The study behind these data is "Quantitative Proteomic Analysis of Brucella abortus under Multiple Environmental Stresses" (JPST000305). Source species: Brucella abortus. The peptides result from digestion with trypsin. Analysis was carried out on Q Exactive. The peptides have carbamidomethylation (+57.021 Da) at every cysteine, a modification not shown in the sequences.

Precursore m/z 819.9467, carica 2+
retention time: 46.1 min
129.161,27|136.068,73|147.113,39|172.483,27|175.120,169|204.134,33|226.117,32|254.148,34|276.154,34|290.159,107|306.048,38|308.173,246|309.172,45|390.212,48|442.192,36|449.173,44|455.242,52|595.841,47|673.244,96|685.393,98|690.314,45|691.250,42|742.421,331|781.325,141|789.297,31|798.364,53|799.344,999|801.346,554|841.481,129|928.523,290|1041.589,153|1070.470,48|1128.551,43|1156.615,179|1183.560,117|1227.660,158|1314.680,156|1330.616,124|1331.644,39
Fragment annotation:
m/z 175.12: y1+ +R
m/z 390.21: y3+ +SQ
m/z 685.39: y6+ +PVV
m/z 742.42: y7+ +G
m/z 841.48: y8+ +V
m/z 928.52: y9+ +S
m/z 1041.59: y10+ +L
m/z 1156.62: y11+ +D
m/z 1227.66: y12+ +A
m/z 1314.68: y13+ +S
m/z 254.15: b3+ +VGP
m/z 226.12: internal-GPA
m/z 442.19: internal-PASAD
Likeliest peptide: VGPASADLSVGPVVSQR
Estimated confidence: very high
PTMs: none
Molecular formula: C70H119N21O24
Theoretical neutral mass: 1637.8737 Da
Precursor error: +3.1 ppm
Matched intensity: 37%
Cleavages seen: 11 of 16
Protein match: Aldehyde dehydrogenase family protein (BruAb2_0954, Q576U8)
Location: 329-345
Organism: Brucella abortus
Observed mass: 1637.879 Da
Residues the ladder does not order: V1-P3, P12-V14, S15-Q16